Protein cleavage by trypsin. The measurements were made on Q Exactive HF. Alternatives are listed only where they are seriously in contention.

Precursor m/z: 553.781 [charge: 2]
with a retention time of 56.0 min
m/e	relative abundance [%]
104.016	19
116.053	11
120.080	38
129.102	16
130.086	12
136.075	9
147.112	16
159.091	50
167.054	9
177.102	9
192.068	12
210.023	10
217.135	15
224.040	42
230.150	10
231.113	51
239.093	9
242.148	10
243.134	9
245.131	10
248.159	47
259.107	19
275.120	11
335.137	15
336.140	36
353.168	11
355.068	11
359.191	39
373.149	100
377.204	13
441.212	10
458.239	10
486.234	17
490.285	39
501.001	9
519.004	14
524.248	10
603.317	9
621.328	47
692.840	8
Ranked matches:
* (pyro)-QFNLMLETK [high]
Modifications: cyclisation to pyroglutamate on the N-terminus
Formula: C50H79N11O15S
Calculated monoisotopic mass: 1105.5478 Da
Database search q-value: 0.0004
Neutral mass: 1105.547 Da
Stretches of unproven order: Q1-F2
Interpreted peaks: 120.080 = imm F, 129.102 = y1-H2O, 130.086 = y1-NH3, 147.112 = y1, 217.135 = internal-LM-CO, 230.150 = y2-H2O, 231.113 = a2, 243.134 = internal-LE, 245.131 = internal-LM, 248.159 = y2, 259.107 = b2, 359.191 = y3-H2O, 373.149 = b3, 377.204 = y3, 458.239 = a4, 486.234 = b4, 490.285 = y4, 603.317 = y5-H2O, 621.328 = y5